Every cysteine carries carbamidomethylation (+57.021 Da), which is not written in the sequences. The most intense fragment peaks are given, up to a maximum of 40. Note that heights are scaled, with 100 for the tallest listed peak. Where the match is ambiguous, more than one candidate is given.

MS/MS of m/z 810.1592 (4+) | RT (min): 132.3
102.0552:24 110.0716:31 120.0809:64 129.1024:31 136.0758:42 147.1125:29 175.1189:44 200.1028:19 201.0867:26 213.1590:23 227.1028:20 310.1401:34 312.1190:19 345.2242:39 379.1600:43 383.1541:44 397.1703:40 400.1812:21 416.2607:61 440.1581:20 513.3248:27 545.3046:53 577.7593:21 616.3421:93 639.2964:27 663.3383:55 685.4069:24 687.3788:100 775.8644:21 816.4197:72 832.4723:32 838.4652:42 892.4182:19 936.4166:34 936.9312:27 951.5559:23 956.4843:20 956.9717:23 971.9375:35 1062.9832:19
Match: QAEAILSNQEYTLAHLEPPDSLEAAEAGIR as its M+1 isotope
Match confidence: 85%
Runners-up: none of these, probability 15%
Formula: C140H222N38O50
Calculated mass: 3235.5997 Da
Matched intensity: 61%
From protein: Spectrin beta chain, erythrocytic (SPTB, P11277)
Position in protein: 1179-1208
Species: Homo sapiens
Precursor neutral mass: 3236.608 Da (M+1 peak)
Stretches of unproven order: Q1-A2, E3-A4, I5-E17, P18-L22, G28-I29
What each peak is:
102.06,imm(E)
110.07,imm(H)
136.08,imm(Y)
175.12,y1+
200.10,b2+
201.09,int AE
227.10,int EP
310.14,int PPD
312.12,b3-NH3+
345.22,y3+
383.15,b4-NH3+
397.17,int PPDS
400.18,b4+
416.26,y4+
545.30,y5+
616.34,y6+
639.30,int PPDSLE
663.34,y13++
687.38,y7+
816.42,y8+
956.48,b17++

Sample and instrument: The sample under study is from Homo sapiens. Experimental condition: strain: primary erythroid progenitor (CFU-E) cells; material: whole cell lysate; clinical group: healthy donor; treatment: unstimulated, growth factor deprived; method: label-free LC-MS/MS, Q Exactive. Digestion enzyme: trypsin. Precursor fragmentation: HCD.